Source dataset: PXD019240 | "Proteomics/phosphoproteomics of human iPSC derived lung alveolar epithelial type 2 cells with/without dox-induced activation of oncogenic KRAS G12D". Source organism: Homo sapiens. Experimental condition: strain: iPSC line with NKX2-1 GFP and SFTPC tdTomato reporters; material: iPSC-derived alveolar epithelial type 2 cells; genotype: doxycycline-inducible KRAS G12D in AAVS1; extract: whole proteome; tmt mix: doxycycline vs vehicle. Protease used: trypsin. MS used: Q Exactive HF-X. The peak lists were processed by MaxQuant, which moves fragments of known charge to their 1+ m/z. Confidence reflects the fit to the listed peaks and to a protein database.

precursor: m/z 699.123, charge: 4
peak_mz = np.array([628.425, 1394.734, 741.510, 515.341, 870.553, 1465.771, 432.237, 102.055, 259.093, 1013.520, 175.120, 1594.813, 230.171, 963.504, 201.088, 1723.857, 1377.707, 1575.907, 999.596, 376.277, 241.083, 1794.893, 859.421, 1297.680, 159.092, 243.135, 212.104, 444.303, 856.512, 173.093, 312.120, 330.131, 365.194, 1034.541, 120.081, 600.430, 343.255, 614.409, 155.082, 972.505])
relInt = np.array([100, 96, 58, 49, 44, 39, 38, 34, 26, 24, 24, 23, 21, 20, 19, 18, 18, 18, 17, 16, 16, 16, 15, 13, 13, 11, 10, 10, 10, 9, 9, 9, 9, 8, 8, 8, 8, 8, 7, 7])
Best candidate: (tmt)-LTAIIEEAEEAPGARPQLQDAWR (secure, 99%)
PTMs: a TMT 6/10/11-plex tag on the N-terminus
Theoretical neutral mass: 2792.4660 Da
Bonds covered: 15 of 22
Protein's organism: Homo sapiens
Measured neutral mass: 2792.463 Da
Residues whose order the peaks leave open: G13-R15, P16-D20, A21-W22
Marked peaks: 175.120 -> y1 | 432.237 -> y3 | 1013.520 -> y8 | 1297.680 -> y11 | 1394.734 -> y12 | 1465.771 -> y13 | 1594.813 -> y14 | 1723.857 -> y15 | 1794.893 -> y16 | 343.255 -> b1 | 444.303 -> b2 | 515.341 -> b3 | 628.425 -> b4 | 741.510 -> b5 | 870.553 -> b6 | 999.596 -> b7 | 1377.707 -> y12-NH3 | 600.430 -> a4 | 155.082 -> internal PG | 173.093 -> internal TA | 201.088 -> internal EA | 241.083 -> internal EE-H2O | 243.135 -> internal IE | 259.093 -> internal EE | 312.120 -> internal EEA-H2O | 330.131 -> internal EEA | 102.055 -> Imm-E | 159.092 -> Imm-W | 230.171 -> intact tag